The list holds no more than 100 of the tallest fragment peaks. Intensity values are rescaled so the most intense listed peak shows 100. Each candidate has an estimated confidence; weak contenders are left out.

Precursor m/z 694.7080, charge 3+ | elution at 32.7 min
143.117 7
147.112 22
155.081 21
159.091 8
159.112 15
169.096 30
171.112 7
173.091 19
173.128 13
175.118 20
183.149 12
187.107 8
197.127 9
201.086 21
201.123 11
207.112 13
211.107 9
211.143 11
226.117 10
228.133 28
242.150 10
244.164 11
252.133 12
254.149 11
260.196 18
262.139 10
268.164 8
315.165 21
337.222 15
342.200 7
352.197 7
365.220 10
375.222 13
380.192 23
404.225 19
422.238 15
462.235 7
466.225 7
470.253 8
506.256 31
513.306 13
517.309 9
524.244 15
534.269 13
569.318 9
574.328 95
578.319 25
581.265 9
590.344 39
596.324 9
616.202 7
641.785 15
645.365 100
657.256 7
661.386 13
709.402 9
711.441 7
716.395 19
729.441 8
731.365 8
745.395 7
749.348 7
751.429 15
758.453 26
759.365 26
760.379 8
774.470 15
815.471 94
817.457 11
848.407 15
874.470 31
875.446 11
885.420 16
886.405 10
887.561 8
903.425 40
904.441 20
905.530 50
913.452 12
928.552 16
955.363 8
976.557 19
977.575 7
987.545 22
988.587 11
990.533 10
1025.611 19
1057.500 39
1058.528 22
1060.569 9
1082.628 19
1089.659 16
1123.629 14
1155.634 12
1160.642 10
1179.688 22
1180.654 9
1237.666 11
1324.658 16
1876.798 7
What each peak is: y1 = 175.118 | internal PGA = 226.117 | internal GIA = 242.150 | internal PGP = 252.133 | internal GPL = 268.164 | internal PGPL = 365.220 | internal PGPQ = 380.192 | y4 = 404.225 | internal PGPLG = 422.238 | y11²⁺ = 513.306 | y5 = 517.309 | b6 = 524.244 | internal PGPQGP = 534.269 | y6 = 574.328 | b7 = 581.265 | y13²⁺ = 590.344 | y7 = 645.365 | y17²⁺ = 751.429 | y8 = 758.453 | y9 = 815.471 | b11-H2O = 885.420 | b11-NH3 = 886.405 | b11 = 903.425 | y10 = 928.552 | y11 = 1025.611 | b13 = 1057.500 | y12 = 1082.628 | y13 = 1179.688 | b16 = 1324.658
Match: GSPGPQGPPGAPGPLGIAGITGAR [confident]
Calculated monoisotopic mass: 2081.1018 Da
Error: +0.2 ppm
Intensity explained: 44%
Cleavages seen: 13 of 23
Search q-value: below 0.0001
Protein: Collagen type III alpha 1 chain (COL3A1, A0A8C0MYN9)
Species: Canis lupus
Observed mass: 2081.102 Da

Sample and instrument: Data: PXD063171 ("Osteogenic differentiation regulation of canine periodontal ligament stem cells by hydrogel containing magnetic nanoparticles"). The sample was taken from Canis lupus lupus. Proteins extracted in urea/TEAB with protease inhibitor (EasyPep kit), reduced with TCEP, alkylated with iodoacetamide, digested 3 h, cleaned up, dried and resuspended in 0.1% formic acid; analysed on a Q Exactive. Digest: trypsin. The experiment used Q Exactive as its mass spectrometer.